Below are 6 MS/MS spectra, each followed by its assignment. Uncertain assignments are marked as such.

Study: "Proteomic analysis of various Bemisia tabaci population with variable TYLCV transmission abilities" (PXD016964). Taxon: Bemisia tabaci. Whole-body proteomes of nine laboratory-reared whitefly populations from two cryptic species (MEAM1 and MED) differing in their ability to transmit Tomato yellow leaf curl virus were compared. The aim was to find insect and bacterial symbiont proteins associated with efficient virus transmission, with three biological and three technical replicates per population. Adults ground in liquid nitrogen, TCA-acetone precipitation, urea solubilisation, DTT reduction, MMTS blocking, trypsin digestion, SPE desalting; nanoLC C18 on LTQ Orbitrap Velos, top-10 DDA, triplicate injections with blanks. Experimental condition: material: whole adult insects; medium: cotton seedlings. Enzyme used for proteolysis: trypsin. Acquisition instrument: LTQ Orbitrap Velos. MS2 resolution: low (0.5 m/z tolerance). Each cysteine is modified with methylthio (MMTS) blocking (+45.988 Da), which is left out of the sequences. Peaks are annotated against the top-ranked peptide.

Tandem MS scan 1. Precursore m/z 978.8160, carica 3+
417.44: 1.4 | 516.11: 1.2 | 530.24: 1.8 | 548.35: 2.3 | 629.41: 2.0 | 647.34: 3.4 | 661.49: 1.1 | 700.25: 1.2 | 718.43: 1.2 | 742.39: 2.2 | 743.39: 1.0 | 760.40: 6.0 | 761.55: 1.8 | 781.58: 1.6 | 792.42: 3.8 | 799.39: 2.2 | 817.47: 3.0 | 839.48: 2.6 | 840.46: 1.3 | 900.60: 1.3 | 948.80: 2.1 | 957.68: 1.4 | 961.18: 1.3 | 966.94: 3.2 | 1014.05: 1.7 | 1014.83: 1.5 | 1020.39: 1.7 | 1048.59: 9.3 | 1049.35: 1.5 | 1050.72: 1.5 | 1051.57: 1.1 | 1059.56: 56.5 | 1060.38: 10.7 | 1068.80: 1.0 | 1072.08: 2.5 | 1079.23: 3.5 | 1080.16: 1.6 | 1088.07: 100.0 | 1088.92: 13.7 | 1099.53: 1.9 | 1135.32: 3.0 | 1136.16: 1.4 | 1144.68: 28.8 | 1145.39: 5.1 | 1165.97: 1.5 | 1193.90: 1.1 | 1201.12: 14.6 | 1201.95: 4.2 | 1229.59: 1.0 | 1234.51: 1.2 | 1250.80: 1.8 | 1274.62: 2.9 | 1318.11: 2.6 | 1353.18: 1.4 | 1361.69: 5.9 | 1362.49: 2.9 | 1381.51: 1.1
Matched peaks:
mz,ion
548.35,y4
792.42,y6
1059.56,y17++
1088.07,y18++
1144.68,y19++
1201.12,y20++
1274.62,y21++
1318.11,y22++
1361.69,y23++
647.34,b6
760.40,b7
817.47,b8
1072.08,b19++
742.39,b7-H2O
799.39,b8-H2O
743.39,b7-H2O isotope
761.55,b7 isotope
Hits:
  IVSSFLIGPPELYDFVDNNPFLEMR with a sodium ion in place of a proton (+21.982 Da) (unlocalised) [good, 90%]
Protein match: Acetyl-CoA hydrolase (BEMITA_LOCUS14144, A0A9P0AP05)
Location: 311-335
Observed mass: 2933.426 Da

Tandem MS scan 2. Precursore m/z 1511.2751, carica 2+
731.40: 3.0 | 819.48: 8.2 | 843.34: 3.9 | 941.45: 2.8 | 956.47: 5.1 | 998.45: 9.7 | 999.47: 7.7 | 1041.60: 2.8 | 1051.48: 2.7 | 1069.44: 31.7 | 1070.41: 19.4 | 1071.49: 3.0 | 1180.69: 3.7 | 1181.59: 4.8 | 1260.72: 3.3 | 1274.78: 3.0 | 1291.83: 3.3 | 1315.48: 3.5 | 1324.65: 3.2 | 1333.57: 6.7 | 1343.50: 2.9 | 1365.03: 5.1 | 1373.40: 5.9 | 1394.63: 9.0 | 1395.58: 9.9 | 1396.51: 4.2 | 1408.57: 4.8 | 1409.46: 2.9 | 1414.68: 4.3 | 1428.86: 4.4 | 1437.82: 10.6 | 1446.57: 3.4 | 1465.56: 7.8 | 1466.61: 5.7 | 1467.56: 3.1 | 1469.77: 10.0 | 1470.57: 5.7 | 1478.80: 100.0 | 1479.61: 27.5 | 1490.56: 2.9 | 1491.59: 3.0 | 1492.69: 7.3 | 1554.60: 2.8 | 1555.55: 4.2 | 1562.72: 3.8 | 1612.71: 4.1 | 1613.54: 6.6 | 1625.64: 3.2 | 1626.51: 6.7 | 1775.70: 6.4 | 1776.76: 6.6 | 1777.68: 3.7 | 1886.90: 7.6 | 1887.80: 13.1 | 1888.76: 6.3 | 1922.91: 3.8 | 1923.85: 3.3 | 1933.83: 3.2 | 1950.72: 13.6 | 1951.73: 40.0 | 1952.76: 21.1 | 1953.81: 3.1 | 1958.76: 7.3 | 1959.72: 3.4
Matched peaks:
mz,ion
1408.57,y12
1555.55,y13
1951.73,y17
1333.57,y23++
819.48,b7
956.47,b8
1069.44,b9
1394.63,b12
1465.56,b13
1612.71,b14
1775.70,b15
1922.91,b16
1437.82,b25++
1933.83,y17-H2O
1051.48,b9-H2O
1070.41,b9 isotope
1409.46,y12 isotope
1466.61,b13 isotope
1776.76,b15 isotope
1923.85,b16 isotope
1952.76,y17 isotope
Hits:
  ILKGEYDHLPEVAFYM[Oxidation]VGPIEEVVQ[Deamidated]K via the M+1 peak [fair, 70%]
  ILKGEYDHLPEVAFYM[Oxidation]VGPIEEVVQK via the M+2 peak [speculative, 20%]
The extra dalton could be deamidation or an isotope peak.
Observed mass: 3020.536 Da (M+1 peak)

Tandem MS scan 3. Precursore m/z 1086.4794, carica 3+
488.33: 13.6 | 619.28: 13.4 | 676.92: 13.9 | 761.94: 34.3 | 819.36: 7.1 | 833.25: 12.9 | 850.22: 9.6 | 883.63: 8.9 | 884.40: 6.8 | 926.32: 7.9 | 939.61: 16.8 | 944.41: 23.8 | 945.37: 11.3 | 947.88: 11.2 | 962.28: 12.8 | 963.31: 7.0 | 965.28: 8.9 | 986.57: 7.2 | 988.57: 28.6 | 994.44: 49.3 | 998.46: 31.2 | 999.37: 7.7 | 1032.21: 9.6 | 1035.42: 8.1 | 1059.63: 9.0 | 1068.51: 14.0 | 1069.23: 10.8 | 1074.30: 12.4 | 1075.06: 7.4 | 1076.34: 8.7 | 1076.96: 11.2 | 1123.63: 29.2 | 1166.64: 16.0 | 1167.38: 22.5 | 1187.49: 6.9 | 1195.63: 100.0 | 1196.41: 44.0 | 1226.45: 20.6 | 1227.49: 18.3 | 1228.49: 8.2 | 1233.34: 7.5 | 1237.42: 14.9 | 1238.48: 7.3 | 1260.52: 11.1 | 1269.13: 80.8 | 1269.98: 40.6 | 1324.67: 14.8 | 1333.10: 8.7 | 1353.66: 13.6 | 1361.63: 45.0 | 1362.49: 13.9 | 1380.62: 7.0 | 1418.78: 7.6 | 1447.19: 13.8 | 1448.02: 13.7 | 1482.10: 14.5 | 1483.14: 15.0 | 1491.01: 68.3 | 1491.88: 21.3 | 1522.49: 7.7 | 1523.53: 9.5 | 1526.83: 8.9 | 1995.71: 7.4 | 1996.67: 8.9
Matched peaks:
mz,ion
488.33,y5
833.25,y8
962.28,y9
1237.42,y11
619.28,y11++
676.92,y12++
1522.49,y14
761.94,y14++
819.36,y15++
947.88,y17++
1995.71,y18
998.46,y18++
1123.63,y20++
1167.38,y21++
1195.63,y22++
1269.13,y23++
1333.10,y24++
1361.63,y25++
1491.01,y28++
1032.21,y29+++
1482.10,y28-H2O++
944.41,y9-H2O or b18-H2O++
994.44,y28+++ or b10-H2O
963.31,y9 isotope
1238.48,y11 isotope
1996.67,y18 isotope
Hits:
  YLSGN[Deamidated]GQFGSSYTQEDGIDFKEETDAAGNR [tentative, 60%]
  YLSGNGQFGSSYTQEDGIDFKEETDAAGNR via the M+1 peak [speculative, 35%]
Protein match: Cuticular protein (BEMITA_LOCUS6407, A0A9P0AA64)
Location: 36-65
Observed mass: 3256.416 Da

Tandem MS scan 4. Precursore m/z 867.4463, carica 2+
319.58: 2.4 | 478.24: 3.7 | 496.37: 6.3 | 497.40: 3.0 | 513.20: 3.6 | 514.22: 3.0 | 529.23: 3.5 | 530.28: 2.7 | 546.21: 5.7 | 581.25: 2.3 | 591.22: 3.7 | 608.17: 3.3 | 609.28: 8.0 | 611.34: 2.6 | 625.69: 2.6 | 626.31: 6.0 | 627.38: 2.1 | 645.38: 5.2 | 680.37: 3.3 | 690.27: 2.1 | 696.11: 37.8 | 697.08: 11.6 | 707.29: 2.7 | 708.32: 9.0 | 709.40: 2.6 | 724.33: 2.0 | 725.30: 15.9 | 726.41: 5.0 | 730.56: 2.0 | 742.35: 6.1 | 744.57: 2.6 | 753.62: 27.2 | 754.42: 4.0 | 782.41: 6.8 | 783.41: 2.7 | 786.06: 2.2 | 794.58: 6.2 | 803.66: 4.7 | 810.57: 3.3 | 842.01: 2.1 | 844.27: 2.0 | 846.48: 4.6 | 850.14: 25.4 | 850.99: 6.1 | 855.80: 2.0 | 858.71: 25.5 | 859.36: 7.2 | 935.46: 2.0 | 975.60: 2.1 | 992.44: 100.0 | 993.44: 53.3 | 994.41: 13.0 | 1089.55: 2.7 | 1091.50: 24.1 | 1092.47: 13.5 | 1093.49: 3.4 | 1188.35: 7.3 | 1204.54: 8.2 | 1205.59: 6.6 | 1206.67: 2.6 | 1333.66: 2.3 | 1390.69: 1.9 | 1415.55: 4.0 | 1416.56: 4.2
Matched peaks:
mz,ion
546.21,y5
645.38,y6
782.41,y7
992.44,y9
1091.50,y10
1204.54,y11
1333.66,y12
1390.69,y13
696.11,y13++
753.62,y14++
742.35,b7
1089.55,b10
1188.35,b11
1415.55,b13
708.32,b13++
529.23,y5-NH3
513.20,b5-NH3
626.31,b6-NH3
724.33,b7-H2O
725.30,b7-NH3
935.46,b9-NH3
726.41,b7-NH3 isotope
783.41,y7 isotope
993.44,y9 isotope
1092.47,y10 isotope
1205.59,y11 isotope
1416.56,b13 isotope
Hits:
  NNN[Deamidated]GEIVPLHVQVGDK [firm, 98%]
Explained intensity: 66%
Protein match: 10 kDa heat shock protein, mitochondrial (BEMITA_LOCUS8462, A0A9P0AEP9)
Location: 83-98
Observed mass: 1732.878 Da

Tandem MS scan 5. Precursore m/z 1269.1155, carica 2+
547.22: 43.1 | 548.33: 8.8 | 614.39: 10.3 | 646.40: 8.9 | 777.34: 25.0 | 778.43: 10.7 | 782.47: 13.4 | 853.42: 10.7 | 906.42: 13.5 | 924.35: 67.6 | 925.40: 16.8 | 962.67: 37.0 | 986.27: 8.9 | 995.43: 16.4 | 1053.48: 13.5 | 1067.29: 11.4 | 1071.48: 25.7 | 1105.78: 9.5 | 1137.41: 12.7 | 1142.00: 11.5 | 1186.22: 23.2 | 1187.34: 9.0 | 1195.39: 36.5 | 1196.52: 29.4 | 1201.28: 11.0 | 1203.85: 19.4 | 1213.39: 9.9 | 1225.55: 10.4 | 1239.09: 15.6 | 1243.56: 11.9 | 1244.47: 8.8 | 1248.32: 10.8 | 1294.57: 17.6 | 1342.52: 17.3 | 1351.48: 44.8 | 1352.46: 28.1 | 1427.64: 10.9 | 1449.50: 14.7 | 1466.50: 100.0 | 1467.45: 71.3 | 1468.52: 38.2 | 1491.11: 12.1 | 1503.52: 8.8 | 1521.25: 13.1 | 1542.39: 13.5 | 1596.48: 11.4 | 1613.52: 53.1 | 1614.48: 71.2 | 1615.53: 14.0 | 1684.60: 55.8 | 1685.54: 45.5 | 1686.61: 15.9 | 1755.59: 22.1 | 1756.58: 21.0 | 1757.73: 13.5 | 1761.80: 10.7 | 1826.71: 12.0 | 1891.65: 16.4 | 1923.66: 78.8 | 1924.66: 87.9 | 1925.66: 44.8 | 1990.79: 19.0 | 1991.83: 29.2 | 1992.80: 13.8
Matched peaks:
mz,ion
547.22,y5
646.40,y6
777.34,y7
995.43,y9
1195.39,y11
1294.57,y12
1351.48,y13
1466.50,y14
1613.52,y15
1684.60,y16
1755.59,y17
1826.71,y18
1923.66,y19
962.67,y19++
1105.78,y22++
614.39,b7
782.47,b9
853.42,b10
1071.48,b12
1186.22,b13
1243.56,b14
1342.52,b15
1542.39,b17
1891.65,b20
1990.79,b21
1449.50,y14-NH3
906.42,b11-H2O
1053.48,b12-H2O
1225.55,b14-H2O
924.35,y8 or b11
1596.48,y15-NH3 or b18-NH3
548.33,y5 isotope
778.43,y7 isotope
1187.34,b13 isotope
1196.52,y11 isotope
1244.47,b14 isotope
1352.46,y13 isotope
1467.45,y14 isotope
1685.54,y16 isotope
1756.58,y17 isotope
1924.66,y19 isotope
Hits:
  GVVATADPAAAFN[Deamidated]GVEAAFMVGSMPR [firm, 98%]
Explained intensity: 73%
Protein match: Malate dehydrogenase (BEMITA_LOCUS5247, A0A7S5HG12)
Location: 67-92
Observed mass: 2536.216 Da

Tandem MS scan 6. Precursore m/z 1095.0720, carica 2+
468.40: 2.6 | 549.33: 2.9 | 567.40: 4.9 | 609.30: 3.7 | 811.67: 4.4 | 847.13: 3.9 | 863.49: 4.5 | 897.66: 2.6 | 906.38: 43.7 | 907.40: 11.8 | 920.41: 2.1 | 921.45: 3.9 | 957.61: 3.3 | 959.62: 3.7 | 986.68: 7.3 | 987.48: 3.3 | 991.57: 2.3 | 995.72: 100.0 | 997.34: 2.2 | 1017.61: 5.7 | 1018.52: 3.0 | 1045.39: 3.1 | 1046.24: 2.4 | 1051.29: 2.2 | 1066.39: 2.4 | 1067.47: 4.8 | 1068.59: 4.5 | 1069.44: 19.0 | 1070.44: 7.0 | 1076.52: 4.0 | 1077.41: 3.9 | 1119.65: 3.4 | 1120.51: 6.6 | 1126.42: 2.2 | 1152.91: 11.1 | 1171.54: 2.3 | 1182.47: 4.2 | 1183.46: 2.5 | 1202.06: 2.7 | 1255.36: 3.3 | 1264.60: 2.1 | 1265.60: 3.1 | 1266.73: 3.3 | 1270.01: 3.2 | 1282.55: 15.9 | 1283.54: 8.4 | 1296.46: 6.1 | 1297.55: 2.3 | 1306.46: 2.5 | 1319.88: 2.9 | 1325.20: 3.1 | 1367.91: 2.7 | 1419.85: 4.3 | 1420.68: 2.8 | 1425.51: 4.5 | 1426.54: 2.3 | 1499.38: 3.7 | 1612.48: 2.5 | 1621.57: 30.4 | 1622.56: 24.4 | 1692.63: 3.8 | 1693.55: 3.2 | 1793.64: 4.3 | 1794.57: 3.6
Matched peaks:
mz,ion
609.30,y5
906.38,y8
1069.44,y9
1182.47,y10
1296.46,y11
1425.51,y12
1621.57,y14
1692.63,y15
1793.64,y16
995.72,y18++
567.40,b6
1119.65,b11
1282.55,b12
1051.29,y9-H2O
549.33,b6-H2O
1264.60,b12-H2O
1265.60,b12-NH3
907.40,y8 isotope
1070.44,y9 isotope
1183.46,y10 isotope
1283.54,b12 isotope
1297.55,y11 isotope
1426.54,y12 isotope
1622.56,y14 isotope
1693.55,y15 isotope
1794.57,y16 isotope
Hits:
  VVPVTAPVENLYPSLSSEMR via the M+1 peak [firm, 98%]
Explained intensity: 70%
Protein match: Sequestosome-1 (BEMITA_LOCUS11582, A0A9P0CFX4)
Location: 478-497
Observed mass: 2188.129 Da (M+1 peak)